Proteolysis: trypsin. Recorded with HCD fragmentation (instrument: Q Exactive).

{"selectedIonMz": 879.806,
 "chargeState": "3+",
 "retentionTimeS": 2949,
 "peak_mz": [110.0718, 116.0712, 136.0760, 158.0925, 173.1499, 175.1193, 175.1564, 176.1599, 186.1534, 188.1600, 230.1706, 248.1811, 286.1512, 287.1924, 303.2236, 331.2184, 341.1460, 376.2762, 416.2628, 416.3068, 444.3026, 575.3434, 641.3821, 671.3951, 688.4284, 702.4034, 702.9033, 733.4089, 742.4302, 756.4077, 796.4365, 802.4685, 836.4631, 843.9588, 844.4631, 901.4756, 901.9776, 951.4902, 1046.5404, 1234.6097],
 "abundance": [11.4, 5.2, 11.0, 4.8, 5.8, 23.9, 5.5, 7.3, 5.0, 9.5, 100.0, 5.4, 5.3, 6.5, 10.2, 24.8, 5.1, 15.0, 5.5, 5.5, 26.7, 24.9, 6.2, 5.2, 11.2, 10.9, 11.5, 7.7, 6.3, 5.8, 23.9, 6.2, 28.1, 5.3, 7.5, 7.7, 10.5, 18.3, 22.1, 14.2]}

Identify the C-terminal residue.
That is arginine (R).

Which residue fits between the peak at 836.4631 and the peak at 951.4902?
Difference 115.0271, in line with aspartate (D) (residue mass 115.0269).

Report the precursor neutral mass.
2636.396 Da, i.e. (m/z − 1.00728) × 3.

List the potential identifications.
1. [+229.1629]-TLMLNEDK[+229.1629]PADDYSAVLQR | 99%

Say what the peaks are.
175.1193 (y1); 416.2628 (y3); 836.4631 (y7); 951.4902 (y8); 1234.6097 (y11); 796.4365 (y12(2+)); 331.2184 (b1); 444.3026 (b2); 575.3434 (b3); 688.4284 (b4); 802.4685 (b5); 1046.5404 (b7); 702.4034 (b8(2+)); 843.9588 (b11(2+)); 901.4756 (b12(2+)); 158.0925 (y1-17); 286.1512 (y2-17); 303.2236 (a1); 416.3068 (a2); 641.3821 (int. DK[+229.1629]PA); 136.0760 (imm. Y); 230.1706 (intact tag); 702.9033 (b8(2+) isotope); 844.4631 (b11(2+) isotope); 901.9776 (b12(2+) isotope)